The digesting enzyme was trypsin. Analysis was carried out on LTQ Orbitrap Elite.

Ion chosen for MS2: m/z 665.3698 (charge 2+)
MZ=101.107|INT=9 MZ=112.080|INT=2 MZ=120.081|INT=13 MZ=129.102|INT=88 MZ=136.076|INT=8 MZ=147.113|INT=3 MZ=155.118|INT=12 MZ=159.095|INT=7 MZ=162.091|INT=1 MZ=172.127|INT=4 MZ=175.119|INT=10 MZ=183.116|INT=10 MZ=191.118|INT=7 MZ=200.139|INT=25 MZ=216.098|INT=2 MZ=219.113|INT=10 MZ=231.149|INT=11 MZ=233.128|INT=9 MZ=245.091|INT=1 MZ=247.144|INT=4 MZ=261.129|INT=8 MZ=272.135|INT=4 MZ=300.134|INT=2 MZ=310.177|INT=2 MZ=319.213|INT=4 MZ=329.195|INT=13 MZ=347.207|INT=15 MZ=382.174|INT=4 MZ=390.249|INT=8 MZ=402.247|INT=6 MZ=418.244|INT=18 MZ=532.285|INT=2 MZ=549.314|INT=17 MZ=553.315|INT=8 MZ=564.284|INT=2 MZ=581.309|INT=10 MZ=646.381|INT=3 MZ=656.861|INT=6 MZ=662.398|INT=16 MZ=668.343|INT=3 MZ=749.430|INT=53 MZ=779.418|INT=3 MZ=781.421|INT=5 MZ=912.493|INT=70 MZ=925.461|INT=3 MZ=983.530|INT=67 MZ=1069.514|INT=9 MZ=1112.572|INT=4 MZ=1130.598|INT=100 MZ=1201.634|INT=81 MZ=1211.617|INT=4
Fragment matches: nothing assigned
Top candidate: unknown